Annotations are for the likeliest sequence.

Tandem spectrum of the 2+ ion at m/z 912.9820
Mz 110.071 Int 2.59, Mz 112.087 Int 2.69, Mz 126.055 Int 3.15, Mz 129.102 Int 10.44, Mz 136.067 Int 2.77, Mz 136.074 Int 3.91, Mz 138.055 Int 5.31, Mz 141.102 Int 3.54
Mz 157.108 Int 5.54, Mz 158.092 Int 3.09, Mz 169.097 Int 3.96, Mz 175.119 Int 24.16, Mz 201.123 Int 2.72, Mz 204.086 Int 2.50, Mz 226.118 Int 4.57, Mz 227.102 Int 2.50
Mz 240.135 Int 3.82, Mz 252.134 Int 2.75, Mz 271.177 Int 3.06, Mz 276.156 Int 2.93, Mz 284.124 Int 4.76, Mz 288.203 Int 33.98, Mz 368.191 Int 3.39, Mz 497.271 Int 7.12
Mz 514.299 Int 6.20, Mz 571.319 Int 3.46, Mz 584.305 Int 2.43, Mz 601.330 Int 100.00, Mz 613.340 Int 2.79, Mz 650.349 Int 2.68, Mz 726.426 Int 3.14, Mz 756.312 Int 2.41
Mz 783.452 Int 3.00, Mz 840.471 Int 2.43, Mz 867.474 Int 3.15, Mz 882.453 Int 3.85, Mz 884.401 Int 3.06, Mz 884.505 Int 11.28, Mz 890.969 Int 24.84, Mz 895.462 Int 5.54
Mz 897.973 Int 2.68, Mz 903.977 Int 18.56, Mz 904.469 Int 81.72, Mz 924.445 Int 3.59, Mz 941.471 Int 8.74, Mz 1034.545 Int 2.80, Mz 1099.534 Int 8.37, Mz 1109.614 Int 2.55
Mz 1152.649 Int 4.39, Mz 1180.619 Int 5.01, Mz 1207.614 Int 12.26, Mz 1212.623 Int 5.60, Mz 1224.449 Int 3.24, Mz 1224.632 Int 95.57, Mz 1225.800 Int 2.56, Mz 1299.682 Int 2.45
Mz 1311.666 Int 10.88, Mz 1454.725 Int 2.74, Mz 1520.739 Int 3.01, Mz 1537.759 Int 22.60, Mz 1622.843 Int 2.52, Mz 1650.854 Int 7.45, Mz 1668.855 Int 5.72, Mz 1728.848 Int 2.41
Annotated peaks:
| m/z | ion |
|---|---|
| 112.09 | imm R-NH3 |
| 157.11 | y1-H2O |
| 158.09 | y1-NH3 |
| 175.12 | y1 |
| 226.12 | internal PQ |
| 227.10 | internal PE |
| 271.18 | y2-NH3 |
| 288.20 | y2 |
| 497.27 | y4-NH3 |
| 514.30 | y4 |
| 584.31 | y5-NH3 |
| 601.33 | y5 |
| 613.34 | b5 |
| 726.43 | b6 |
| 783.45 | b7 |
| 867.47 | b8-NH3 |
| 903.98 | precursor-H2O++ |
| 904.47 | precursor-NH3++ |
| 924.45 | y8-NH3 |
| 941.47 | y8 |
| 1099.53 | y10 |
| 1109.61 | b10 |
| 1207.61 | b11-NH3 |
| 1212.62 | y11 |
| 1224.63 | b11 |
| 1311.67 | b12 |
| 1454.73 | y13 |
| 1520.74 | b14-NH3 |
| 1537.76 | b14 |
| 1622.84 | a15 |
| 1650.85 | b15 |
| 1668.86 | y15 |
Peptide candidates:
- RTLNQLGTPQDSPELR (99%)
Calculated monoisotopic mass: 1823.9490 Da; Precursor error: +0.3 ppm; Intensity explained: 78%; Bond coverage: 11 of 15; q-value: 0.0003; Taxon: Bos taurus; Neutral mass: 1823.949 Da; Order not fixed by the main ion series: T2-L3, N4-Q5, P9-Q10, P13-E14

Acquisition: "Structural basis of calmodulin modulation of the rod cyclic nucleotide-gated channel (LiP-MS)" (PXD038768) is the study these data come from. Source organism: Bos taurus. Sample conditions: material: rod outer segment membranes. Enzyme: trypsin. Note that the data were acquired on Orbitrap Exploris 480 with HCD fragmentation.